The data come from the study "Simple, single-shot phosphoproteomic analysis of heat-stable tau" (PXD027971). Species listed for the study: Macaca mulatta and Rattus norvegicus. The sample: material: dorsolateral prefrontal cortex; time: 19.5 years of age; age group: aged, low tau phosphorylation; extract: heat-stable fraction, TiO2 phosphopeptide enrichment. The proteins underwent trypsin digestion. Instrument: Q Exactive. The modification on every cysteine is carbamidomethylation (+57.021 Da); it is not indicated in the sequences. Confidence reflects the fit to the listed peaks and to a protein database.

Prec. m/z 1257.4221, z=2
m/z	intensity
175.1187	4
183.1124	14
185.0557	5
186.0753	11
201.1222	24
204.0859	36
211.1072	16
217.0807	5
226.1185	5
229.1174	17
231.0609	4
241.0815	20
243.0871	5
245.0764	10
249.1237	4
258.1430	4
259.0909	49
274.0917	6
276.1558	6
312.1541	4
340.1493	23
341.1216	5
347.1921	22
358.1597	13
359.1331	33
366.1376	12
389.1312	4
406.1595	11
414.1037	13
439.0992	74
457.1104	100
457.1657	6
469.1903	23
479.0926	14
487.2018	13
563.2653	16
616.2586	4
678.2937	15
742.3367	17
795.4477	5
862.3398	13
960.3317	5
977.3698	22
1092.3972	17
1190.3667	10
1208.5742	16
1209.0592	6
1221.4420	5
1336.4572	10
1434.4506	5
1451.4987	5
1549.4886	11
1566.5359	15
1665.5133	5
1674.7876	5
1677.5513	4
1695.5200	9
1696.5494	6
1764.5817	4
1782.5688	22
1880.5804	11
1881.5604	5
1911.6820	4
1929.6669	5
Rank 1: EVEEFSEDDDEDDS[Phospho]DDSEAEK
Posterior probability: 0.99
PTMs: phosphorylation on S14; Calculated mass: 2512.8286 Da; Source protein: WW domain-binding protein 11 (WBP11, F6S9X4); Observed mass: 2512.830 Da; Order not shown by the fragments: E1-V2, S6-D8, D10-E11, S14-D15, S17-E18, E20-K21
Interpreted peaks: a(2) 201.1222, b(4)-H2O 469.1903, b(3)-H2O 340.1493, y(9)-H3PO4 977.3698, y(3) 347.1921, y(16)-H3PO4 1782.5688, b(2) 229.1174, y(10)-H3PO4 1092.3972, y(5) 563.2653, b(2)-H2O 211.1072, y(6) 678.2937, y(14)-H3PO4 1566.5359, y(8)-H3PO4 862.3398, b(3) 358.1597, b(4) 487.2018, int. EEF 406.1595, y(13) 1549.4886, y(16) 1880.5804, y(10) 1190.3667, y(12)-H3PO4 1336.4572, y(2) 276.1558, y(13)-H3PO4 1451.4987, y(11)-H3PO4 1221.4420, y(8) 960.3317, y(12) 1434.4506, y(17)-H3PO4 1929.6669, b(5)-H2O 616.2586, y(2)-H2O 258.1430